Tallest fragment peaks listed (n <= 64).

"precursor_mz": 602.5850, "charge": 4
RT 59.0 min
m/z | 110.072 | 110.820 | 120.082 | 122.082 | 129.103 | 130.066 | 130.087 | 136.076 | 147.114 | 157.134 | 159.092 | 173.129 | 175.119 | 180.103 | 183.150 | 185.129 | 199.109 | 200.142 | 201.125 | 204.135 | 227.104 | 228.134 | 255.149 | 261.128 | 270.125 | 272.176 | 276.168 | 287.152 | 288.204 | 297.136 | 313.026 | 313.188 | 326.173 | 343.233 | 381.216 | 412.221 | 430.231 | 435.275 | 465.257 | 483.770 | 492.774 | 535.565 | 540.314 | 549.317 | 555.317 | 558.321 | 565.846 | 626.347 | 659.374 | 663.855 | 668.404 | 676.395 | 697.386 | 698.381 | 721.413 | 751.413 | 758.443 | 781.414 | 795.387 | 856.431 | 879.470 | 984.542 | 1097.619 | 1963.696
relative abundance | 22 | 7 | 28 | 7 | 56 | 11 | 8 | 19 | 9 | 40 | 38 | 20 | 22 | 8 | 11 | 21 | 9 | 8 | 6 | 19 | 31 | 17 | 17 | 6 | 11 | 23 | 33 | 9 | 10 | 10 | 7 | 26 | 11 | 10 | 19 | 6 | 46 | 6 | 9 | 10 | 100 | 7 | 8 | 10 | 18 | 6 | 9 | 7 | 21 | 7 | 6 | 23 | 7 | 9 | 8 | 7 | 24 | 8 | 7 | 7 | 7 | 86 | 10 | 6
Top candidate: ALQWPSLTVQWLPEVTKPEGK 0.99
Mods: none
Error: +6.7 ppm
Backbone bonds with an ion: 10 of 20
Source protein: Histone-binding protein RBBP7 (RBBP7, Q16576)
Residues: 38-58
Taxon: Homo sapiens
Order not fixed by the main ion series: A1-L2, W4-W11, P13-E14, P18-E19
Fragment assignments:
129.103,y1-H2O
130.087,y1-NH3
147.114,y1
157.134,a2
159.092,immonium W
173.129,SL-CO internal
185.129,b2
199.109,PE-CO internal
200.142,VQ-CO internal
201.125,SL internal
204.135,y2
227.104,PE internal
228.134,VQ internal
313.188,b3
326.173,PEV internal
412.221,y4-H2O
430.231,y4
483.770,y9-H2O^2
492.774,y9^2
540.314,y5-H2O
549.317,y10^2
555.317,PEVTK internal
558.321,y5
659.374,y6
697.386,y12-H2O^2
758.443,y7
879.470,b8-H2O
984.542,y9
1097.619,y10

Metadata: Sample from Homo sapiens. The method of fragmentation was HCD.